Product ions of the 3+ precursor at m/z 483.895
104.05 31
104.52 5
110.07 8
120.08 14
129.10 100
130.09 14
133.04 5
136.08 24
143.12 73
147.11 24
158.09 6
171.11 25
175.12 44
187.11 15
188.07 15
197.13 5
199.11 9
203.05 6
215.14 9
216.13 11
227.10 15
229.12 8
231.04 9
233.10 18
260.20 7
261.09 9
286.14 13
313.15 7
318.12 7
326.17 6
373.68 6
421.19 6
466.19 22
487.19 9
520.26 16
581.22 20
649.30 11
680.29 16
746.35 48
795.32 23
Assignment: MEIDSKPEVMDR
Reliability: firm
PTMs: none
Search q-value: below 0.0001
Protein: Chaperone protein ClpB (clpB, Q7WHB6)
Taxon: Bordetella bronchiseptica
Observed mass: 1448.663 Da
Assigned peaks:
mz,ion
175.12,y1
421.19,y3
520.26,y4
649.30,y5
746.35,y6
373.68,y6++
261.09,b2
158.09,y1-NH3
233.10,a2
326.17,int(PEV)
104.05,imm. M
Probable co-eluting peptide: GLDVDMC(+57.02)R (2+, m/z 483.21): b2 171.11, b3 286.14, y3 466.19, y4 581.22, y5 680.29, y6 795.32

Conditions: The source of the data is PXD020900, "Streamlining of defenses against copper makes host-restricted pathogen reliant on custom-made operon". The sample was sourced from Bordetella bronchiseptica. The sample: material: cells; medium: Stainer-Scholte medium. Digest: trypsin. Spectra were acquired on Q Exactive.